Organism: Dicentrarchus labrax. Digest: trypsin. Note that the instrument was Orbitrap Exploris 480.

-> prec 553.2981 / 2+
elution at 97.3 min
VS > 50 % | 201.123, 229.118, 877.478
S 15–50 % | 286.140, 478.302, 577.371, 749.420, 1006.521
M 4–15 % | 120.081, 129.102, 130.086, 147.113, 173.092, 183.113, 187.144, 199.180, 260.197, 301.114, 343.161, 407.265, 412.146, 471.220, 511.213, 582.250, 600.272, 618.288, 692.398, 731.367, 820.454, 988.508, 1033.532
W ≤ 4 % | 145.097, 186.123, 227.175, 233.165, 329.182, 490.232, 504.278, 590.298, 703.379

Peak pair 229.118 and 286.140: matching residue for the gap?
Subtraction gives 57.022, which matches the residue mass of glycine (G) (57.021).

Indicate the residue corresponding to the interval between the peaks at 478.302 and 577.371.
The observed gap, 99.069, agrees with the residue mass of valine (V), 99.068.

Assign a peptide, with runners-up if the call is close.
VEGAGDVAFIK
Estimated confidence: 0.99
Other possibilities: n/a

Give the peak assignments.
120.081: imm(F)
129.102: y1-H2O
130.086: y1-NH3
147.113: y1
201.123: a2
229.118: b2
260.197: y2
286.140: b3
301.114: int. GAGD
343.161: int. AGDV
407.265: y3
478.302: y4
511.213: b6-H2O
577.371: y5
692.398: y6
749.420: y7
820.454: y8
877.478: y9
988.508: y10-H2O
1006.521: y10

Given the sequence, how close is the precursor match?
With a calculated m/z of 553.2980, the error comes to +0.1 ppm.

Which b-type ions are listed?
b2 and b3.

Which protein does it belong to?
Serotransferrin (A0A8C4EL87), residues 564 to 574 (shared; other genes: 6).

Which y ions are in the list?
y1, y2, y3, y4, y5, y6, y7, y8, y9 and y10.